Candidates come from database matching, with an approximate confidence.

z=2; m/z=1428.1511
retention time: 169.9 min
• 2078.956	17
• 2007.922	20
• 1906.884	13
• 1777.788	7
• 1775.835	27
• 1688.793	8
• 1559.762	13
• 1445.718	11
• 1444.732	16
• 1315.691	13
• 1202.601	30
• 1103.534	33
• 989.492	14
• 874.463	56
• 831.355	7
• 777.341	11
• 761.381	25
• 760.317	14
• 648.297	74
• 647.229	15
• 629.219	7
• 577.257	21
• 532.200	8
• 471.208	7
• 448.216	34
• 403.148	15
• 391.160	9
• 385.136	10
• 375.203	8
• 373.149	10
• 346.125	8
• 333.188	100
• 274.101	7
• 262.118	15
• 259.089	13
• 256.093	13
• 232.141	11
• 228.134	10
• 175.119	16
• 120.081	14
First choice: GSEEFNLATMSEDEIVNDLIAEDTGR (99%)
Elemental formula: C118H187N31O49S
Monoisotopic mass: 2854.2815 Da
Precursor error: +2.2 ppm
Intensity explained: 94%
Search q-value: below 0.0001
Source protein: Exported protein (PMI0805, B4ET74)
Protein's organism: Proteus mirabilis
Neutral mass: 2854.288 Da
Matched peaks: y1 = 175.119 | y2 = 232.141 | y3 = 333.188 | y4 = 448.216 | y5 = 577.257 | y6 = 648.297 | y7 = 761.381 | y8 = 874.463 | y9 = 989.492 | y10 = 1103.534 | y11 = 1202.601 | y12 = 1315.691 | y13 = 1444.732 | y14 = 1559.762 | y15 = 1688.793 | y16 = 1775.835 | y17 = 1906.884 | y18 = 2007.922 | y19 = 2078.956 | b3 = 274.101 | b4 = 403.148 | b7 = 777.341 | b3-H2O = 256.093 | b4-H2O = 385.136 | b5-H2O = 532.200 | b6-NH3 = 647.229 | b7-NH3 = 760.317 | b8-NH3 = 831.355 | internal NL = 228.134 | internal FN = 262.118 | internal SEE = 346.125 | internal EFN-H2O = 373.149 | internal FNL = 375.203 | internal EFN = 391.160 | immonium F = 120.081

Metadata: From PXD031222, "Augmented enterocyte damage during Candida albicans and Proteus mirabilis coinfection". The study covers Candida albicans and Proteus mirabilis HI4320. Sample details: strain: HI4320; medium: KBM cell culture medium; treatment: none (unconditioned medium); time: 5 h. Enzymatic digestion was performed using trypsin. Instrument for these spectra: Q Exactive HF.